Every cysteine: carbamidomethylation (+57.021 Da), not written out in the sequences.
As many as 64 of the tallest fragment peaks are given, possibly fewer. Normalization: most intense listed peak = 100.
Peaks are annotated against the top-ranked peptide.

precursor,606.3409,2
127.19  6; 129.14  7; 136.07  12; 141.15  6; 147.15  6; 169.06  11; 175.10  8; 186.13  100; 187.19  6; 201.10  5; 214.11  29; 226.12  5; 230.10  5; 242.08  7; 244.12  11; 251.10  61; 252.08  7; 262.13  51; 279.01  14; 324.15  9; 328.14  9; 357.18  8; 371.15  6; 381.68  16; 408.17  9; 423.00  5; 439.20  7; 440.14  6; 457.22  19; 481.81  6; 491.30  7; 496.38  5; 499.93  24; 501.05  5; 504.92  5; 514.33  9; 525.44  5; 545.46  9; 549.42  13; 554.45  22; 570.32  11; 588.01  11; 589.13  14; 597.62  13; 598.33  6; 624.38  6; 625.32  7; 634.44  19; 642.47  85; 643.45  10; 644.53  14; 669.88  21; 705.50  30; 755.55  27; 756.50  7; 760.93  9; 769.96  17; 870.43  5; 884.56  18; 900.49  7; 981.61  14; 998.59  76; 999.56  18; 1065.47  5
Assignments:
y1 147.15
y4 545.46
y5 642.47
y6 755.55
y7 884.56
y8 998.59
y8^2 499.93
y9^2 549.42
b2 214.11
b3 328.14
b4 457.22
b5 570.32
b9 1065.47
y1-18 129.14
y5-18 624.38
y5-17 625.32
y8-17 981.61
b4-18 439.20
a2 186.13
prec-18^2 597.62
y5 13C 643.45
y6 13C 756.50
y8 13C 999.56
Proposed sequence: NVNEIPRIEK (99%)
Elemental formula: C52H90N16O17; Monoisotopic mass: 1210.6670 Da; Bonds covered: 7 of 9; Neutral mass: 1210.667 Da; Order not fixed by the main ion series: R7-E9

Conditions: The study covers Rhizobium sp. Leaf68 and Sphingomonas sp. Leaf257. Proteins were subjected to digestion with trypsin. Run on Orbitrap Fusion, fragmented with HCD. Fragment tolerance: 0.5 m/z.